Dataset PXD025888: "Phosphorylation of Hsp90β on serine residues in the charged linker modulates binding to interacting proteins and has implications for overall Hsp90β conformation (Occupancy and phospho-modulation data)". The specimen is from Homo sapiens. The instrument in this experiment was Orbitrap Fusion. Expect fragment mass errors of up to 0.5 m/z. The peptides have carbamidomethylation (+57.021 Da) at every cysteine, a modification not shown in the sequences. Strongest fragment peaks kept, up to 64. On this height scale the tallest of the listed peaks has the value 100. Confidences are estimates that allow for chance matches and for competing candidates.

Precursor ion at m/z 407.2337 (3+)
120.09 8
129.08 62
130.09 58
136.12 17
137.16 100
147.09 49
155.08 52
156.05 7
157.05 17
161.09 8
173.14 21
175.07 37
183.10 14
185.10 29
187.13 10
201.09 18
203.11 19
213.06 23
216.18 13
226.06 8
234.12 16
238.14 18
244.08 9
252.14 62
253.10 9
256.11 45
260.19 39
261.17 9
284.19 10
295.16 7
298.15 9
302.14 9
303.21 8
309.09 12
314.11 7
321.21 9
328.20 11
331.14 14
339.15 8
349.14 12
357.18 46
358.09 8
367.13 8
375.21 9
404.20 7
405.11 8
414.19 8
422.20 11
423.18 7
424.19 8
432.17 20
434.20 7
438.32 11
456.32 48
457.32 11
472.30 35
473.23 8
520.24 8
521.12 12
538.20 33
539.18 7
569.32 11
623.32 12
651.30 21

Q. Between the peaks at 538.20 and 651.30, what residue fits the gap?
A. Measured gap 113.10 versus residue mass 113.08: a match to leucine or isoleucine (L/I).

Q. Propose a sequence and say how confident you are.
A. NDK[Label:13C(6)15N(2)]GDIIVTTK[Label:13C(6)15N(2)]
Conf.: 0.99
Close rivals: none

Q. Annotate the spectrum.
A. y1+ 155.08, y2+ 256.11, y3+ 357.18, y4+ 456.32, y5+ 569.32, b5+ 538.20, b6+ 651.30, b8++ 432.17, y1-H2O+ 137.16, y2-H2O+ 238.14, y3-H2O+ 339.15, b2-NH3+ 213.06, b3-NH3+ 349.14, b4-H2O+ 405.11, b5-H2O+ 520.24, y3+ iso1 358.09, y4+ iso1 457.32, b5+ iso1 539.18